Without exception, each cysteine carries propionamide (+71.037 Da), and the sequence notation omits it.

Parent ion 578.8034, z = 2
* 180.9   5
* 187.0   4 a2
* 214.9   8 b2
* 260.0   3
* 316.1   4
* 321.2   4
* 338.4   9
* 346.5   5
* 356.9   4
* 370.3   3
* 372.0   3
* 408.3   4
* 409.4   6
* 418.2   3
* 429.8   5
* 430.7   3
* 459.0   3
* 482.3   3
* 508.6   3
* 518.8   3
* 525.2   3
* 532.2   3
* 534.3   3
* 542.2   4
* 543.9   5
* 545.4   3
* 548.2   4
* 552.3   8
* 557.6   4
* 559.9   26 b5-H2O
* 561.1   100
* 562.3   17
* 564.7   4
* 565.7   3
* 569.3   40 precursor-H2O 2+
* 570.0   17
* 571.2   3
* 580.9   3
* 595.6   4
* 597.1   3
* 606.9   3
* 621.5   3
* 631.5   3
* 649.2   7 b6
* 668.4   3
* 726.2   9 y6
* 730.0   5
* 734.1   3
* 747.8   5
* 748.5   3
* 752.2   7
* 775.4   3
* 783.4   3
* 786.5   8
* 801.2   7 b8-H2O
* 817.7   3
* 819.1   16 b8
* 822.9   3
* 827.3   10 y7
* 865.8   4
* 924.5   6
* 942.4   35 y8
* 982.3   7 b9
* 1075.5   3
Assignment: TLDTFAVAYR
Reliability: 99%
Could also be: none
Chemical formula: C53H81N13O16
Monoisotopic mass: 1155.5924 Da
Precursor mass error: -0.2 ppm
Species: Desulfovibrio falkowii
Measured neutral mass: 1155.592 Da
Order not fixed by the main ion series: T1-L2, F5-A6, V7-A8

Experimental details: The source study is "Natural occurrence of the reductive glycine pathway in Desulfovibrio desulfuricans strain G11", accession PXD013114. Derived from Desulfovibrio falkowii. The sample: strain: G11 (DSM 7057); material: cells; medium: heterotrophic (acetate/H2/CO2/sulphate); time: late exponential phase. Digested with trypsin. MS2 spectra: CID, acquired on LTQ Orbitrap. Expect fragment mass errors of up to 0.5 m/z.